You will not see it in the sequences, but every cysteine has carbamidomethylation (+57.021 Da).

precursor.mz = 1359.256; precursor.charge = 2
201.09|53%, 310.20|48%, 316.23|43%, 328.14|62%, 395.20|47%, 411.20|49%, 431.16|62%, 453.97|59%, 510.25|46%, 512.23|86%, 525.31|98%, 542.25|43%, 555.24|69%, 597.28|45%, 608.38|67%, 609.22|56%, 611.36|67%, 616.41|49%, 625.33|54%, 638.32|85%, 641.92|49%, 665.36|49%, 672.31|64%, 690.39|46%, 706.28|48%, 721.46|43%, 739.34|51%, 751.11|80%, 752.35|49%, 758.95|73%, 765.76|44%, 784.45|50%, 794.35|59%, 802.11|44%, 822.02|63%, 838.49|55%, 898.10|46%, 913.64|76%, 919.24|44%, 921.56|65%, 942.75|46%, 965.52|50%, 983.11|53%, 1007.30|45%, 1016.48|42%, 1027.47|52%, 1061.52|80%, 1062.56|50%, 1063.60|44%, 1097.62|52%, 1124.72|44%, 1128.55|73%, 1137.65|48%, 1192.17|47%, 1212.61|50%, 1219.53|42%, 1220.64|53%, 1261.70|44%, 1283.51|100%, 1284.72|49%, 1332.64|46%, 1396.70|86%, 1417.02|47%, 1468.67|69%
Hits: no reliable match
Measured neutral mass: 2716.497 Da

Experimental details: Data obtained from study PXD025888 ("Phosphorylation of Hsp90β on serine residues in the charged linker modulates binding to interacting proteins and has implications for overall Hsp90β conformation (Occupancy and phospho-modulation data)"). Species: Homo sapiens. Spectra from Orbitrap Fusion. Fragments were measured at unit resolution, so match them within 0.5 m/z.